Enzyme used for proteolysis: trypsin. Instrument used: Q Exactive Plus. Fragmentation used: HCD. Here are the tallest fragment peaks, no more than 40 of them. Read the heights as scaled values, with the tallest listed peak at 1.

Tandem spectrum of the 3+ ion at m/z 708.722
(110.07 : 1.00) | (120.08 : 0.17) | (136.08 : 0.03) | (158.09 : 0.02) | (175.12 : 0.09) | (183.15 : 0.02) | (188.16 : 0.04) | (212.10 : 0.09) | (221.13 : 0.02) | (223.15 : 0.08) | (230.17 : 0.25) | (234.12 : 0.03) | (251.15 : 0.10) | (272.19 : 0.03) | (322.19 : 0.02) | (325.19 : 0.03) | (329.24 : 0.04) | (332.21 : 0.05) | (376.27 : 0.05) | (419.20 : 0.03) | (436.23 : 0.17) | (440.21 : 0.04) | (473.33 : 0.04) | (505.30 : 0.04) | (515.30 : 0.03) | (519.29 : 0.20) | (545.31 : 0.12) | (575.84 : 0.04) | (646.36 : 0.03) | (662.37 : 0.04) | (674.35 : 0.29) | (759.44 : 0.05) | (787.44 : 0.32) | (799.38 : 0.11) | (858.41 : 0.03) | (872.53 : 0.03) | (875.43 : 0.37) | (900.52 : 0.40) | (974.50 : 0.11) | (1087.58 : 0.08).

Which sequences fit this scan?
(+229.16)-VTDEILHLVPNIDNFR
Confidence in the match: firm
Close rivals: none

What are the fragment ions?
175.12 → y1 +R
322.19 → y2 +F
436.23 → y3 +N
875.43 → y7
974.50 → y8 +V
1087.58 → y9 +L
329.24 → b1 +(+229.16)-V
545.31 → b3 +TD
674.35 → b4 +E
787.44 → b5 +I
900.52 → b6 +L
519.29 → b7++ +H
575.84 → b8++ +L
158.09 → y1-NH3
419.20 → y3-NH3
858.41 → y7-NH3
646.36 → a4
759.44 → a5
872.53 → a6
212.10 → int. PN
223.15 → int. LH-CO
251.15 → int. LH
325.19 → int. PNI
440.21 → int. PNID
110.07 → imm(H)
120.08 → imm(F)
230.17 → whole tag